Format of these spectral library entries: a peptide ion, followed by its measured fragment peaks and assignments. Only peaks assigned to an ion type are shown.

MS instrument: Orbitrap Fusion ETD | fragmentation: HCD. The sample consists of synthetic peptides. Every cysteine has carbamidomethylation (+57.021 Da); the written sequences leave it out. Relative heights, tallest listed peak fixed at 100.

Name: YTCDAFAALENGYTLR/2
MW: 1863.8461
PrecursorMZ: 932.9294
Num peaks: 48
120.080 4 F immonium
133.043 17 C(cam) immonium
136.076 18 Y immonium
175.119 15 y1
219.112 4 internal AF
237.123 18 a2
247.108 4 b2-H2O
262.085 7 internal TC
265.117 13 b2
276.064 24 internal CD
288.202 6 y2
290.151 5 internal AFA
334.139 6 internal DAF
347.101 40 internal CDA
377.112 18 internal TCD
389.250 11 y3
405.174 5 internal DAFA
407.137 13 b3-H2O
425.149 3 b3
448.150 15 internal TCDA
449.161 6 internal TCDA M+1
494.169 7 internal CDAF
522.162 5 b4-H2O
540.176 12 b4
552.315 4 y4
583.216 7 a5
593.201 9 b5-H2O
609.334 14 y5
611.211 9 b5
706.357 4 y6-NH3
723.378 34 y6
730.282 4 a6
740.269 5 b6-H2O
758.283 3 b6
811.307 3 b7-H2O
829.317 3 b7
834.409 3 y7-H2O
852.419 49 y7
948.481 3 y8-NH3
965.503 59 y8
1019.521 4 y9-NH3
1036.541 86 y9
1090.555 5 y10-NH3
1107.578 100 y10
1254.646 56 y11
1325.684 22 y12
1440.712 14 y13
1600.751 6 y14
Estimated probability: 0.99

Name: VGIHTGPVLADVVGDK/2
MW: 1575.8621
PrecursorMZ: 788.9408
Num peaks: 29
110.071 47 H immonium
129.102 25 a2
130.086 6 y1-NH3
147.112 22 y1
157.097 7 b2
239.115 12 internal HT
262.139 8 y2
319.161 45 y3
379.244 30 a4
407.240 38 b4
418.230 28 y4
490.279 7 b5-H2O
508.289 33 b5
517.298 33 y5
530.791 9 b11^2
565.309 11 b6
645.346 47 y13-H2O^2
654.351 72 y13^2
703.358 11 y7
739.405 9 y15^2
779.933 100 prec-H2O^2
816.456 11 y8
874.518 9 b9
1012.572 44 y10
1060.584 32 b11
1069.589 91 y11
1159.652 21 b12
1170.629 79 y12
1258.712 9 b13
Estimated probability: 0.99

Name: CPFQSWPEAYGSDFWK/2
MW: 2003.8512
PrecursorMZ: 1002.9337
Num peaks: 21
120.080 11 F immonium
129.102 5 y1-H2O
133.042 6 a1
159.093 7 W immonium
227.102 7 internal PE
230.094 6 a2
258.090 7 b2
276.132 6 internal FQ
298.140 8 internal PEA
333.191 9 y2
373.188 11 internal PFQ
405.160 58 b3
406.156 6 b3 M+1
480.260 9 y3
533.213 9 b4
620.246 10 b5
739.334 21 y6
973.434 20 y8
1199.535 100 y10
1472.638 20 y12
1600.709 8 y13
Estimated probability: 0.99